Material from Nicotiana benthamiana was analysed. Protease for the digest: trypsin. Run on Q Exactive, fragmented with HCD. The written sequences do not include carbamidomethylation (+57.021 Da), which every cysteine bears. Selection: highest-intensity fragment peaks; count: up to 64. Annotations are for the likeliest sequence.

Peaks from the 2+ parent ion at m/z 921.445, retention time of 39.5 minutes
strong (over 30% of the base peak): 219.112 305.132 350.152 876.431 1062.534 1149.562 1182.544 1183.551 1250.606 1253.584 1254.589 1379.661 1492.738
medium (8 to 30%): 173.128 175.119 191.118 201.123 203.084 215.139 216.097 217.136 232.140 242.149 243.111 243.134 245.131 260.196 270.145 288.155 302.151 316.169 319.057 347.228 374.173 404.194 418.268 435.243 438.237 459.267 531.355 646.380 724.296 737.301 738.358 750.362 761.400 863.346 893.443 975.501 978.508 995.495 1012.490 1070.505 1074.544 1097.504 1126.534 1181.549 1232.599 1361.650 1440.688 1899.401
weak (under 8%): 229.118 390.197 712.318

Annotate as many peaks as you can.
internal SL-CO: 173.128
a_2: 191.118
internal SL: 201.123
internal AM: 203.084
internal LE-CO: 215.139
internal ML-CO: 217.136
b_2: 219.112
internal DL: 229.118
internal LE: 243.134
internal ML: 245.131
y_2: 260.196
internal AML: 316.169
y_3: 347.228
b_3: 350.152
internal MLE: 374.173
y_4: 418.268
y_5: 531.355
y_6: 646.380
y_14-NH3++: 738.358
y_7: 761.400
y_8: 876.431
y_9: 975.501
y_10: 1062.534
y_11: 1149.562
y_12-H2O: 1232.599
y_12: 1250.606
y_13-H2O: 1361.650
y_13: 1379.661
y_14: 1492.738

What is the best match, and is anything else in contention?
* FAMLETSSVDDDLASLK [high, 99%]